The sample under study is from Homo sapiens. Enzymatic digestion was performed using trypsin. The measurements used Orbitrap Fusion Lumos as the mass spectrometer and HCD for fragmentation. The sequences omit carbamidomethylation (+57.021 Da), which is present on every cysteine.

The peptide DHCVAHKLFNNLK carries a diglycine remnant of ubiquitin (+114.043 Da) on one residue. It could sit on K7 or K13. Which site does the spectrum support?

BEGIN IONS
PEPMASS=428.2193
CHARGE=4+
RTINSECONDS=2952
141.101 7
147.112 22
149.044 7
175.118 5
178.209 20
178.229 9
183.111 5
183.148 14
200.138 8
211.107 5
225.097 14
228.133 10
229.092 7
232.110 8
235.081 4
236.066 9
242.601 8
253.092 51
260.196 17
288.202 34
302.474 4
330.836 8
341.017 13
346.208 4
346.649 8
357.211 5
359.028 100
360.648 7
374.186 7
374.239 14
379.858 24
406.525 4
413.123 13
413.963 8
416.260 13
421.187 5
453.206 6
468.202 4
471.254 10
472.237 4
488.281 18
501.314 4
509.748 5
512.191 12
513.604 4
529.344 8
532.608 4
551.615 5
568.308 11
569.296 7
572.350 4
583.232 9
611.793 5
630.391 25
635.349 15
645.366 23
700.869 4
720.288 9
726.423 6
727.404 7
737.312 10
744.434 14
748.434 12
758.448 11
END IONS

site: K7 | peptide: DHCVAHK(+114.04)LFNNLK. The ion evidence from y1 at 147.112, y2 at 260.196 and y5 at 635.349 matches a modified K7 and not a modification on K13.

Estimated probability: 99%
Peaks accounted for: 147.112: y1, 260.196: y2, 374.239: y3, 488.281: y4, 635.349: y5, 748.434: y6, 253.092: b2, 413.123: b3, 512.191: b4, 583.232: b5, 720.288: b6, 360.648: b6(2+), 611.793: b9(2+), 357.211: y3-NH3, 471.254: y4-NH3, 235.081: b2-H2O, 225.097: a2, 468.202: internal HCVA